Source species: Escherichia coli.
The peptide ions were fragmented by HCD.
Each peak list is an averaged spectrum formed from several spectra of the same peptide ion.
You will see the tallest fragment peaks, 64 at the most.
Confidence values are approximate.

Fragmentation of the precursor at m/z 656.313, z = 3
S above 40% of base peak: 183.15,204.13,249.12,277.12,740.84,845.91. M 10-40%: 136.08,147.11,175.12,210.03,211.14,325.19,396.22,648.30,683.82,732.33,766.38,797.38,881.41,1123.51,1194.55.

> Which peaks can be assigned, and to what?
y1 = 147.11, y2 = 204.13, y6 = 766.38, y7 = 881.41, y9 = 1123.51, y10 = 1194.55, y11++ = 648.30, y12++ = 683.82, y13++ = 740.84, y14++ = 797.38, y15++ = 845.91, b2 = 277.12, y13-NH3++ = 732.33, a2 = 249.12, PL-CO internal = 183.15, PL internal = 211.14, PLN internal = 325.19, PLNA internal = 396.22, imm Y = 136.08

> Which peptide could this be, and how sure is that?
FEPLNATANQDYQRDGK
How sure: near certain

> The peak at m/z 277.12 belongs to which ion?
That's b2 at m/z 277.12, in other words the first 2 residues (FE), charge 1+.